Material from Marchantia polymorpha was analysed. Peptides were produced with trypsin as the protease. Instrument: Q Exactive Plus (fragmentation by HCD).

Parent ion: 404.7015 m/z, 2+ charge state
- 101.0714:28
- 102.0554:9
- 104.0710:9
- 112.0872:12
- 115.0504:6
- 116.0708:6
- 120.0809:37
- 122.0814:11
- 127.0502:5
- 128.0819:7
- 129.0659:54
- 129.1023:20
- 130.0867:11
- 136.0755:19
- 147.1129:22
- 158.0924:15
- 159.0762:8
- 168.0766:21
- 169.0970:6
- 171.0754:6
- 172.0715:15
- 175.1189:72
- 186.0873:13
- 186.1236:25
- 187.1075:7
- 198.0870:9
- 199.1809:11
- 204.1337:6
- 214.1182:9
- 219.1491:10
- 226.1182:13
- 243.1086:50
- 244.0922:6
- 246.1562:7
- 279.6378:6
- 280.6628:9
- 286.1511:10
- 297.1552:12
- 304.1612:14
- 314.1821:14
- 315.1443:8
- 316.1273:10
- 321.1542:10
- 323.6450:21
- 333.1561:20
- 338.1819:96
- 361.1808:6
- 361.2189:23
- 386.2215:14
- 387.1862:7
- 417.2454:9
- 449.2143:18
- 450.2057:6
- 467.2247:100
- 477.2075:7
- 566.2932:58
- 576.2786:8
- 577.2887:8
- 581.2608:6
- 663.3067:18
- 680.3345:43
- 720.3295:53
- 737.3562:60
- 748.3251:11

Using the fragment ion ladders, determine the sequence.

Since the precursor at m/z 404.7015 has charge 2+, its neutral mass is 807.388 Da.

Starting from water plus a proton (19.018), the y series reads from the C-terminus:
y1 175.1189: +156.1011 = R
y2 338.1819: +163.0630 = Y
y3 467.2247: +129.0428 = E
y4 566.2932: +99.0685 = V
y5 680.3345: +114.0413 = N
y6 737.3562: +57.0217 = G
Last y ion to MH+: 71.04 = A

b ladder, read from the N-terminal end, beginning with a proton (1.007):
b(n) 129.0659: +128.0586 = a gap (could be Q, or A + G, in either order)
b(n) 243.1086: +114.0427 = N

Spectrum assigned to AGNVEYR (calc. 807.388 Da).

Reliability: high
Peak identities:
- y1, 175.12
- y2, 338.18
- y3, 467.22
- y4, 566.29
- y5, 680.33
- y6, 737.36
- b2, 129.07
- b3, 243.11
- y1-NH3, 158.09
- y2-NH3, 321.15
- y3-H2O, 449.21
- y5-NH3, 663.31
- y6-NH3, 720.33
- a2, 101.07
- GN internal, 172.07
- NV-CO internal, 186.12
- NV internal, 214.12
- imm. E, 102.06
- imm. R-NH3, 112.09
- imm. Y, 136.08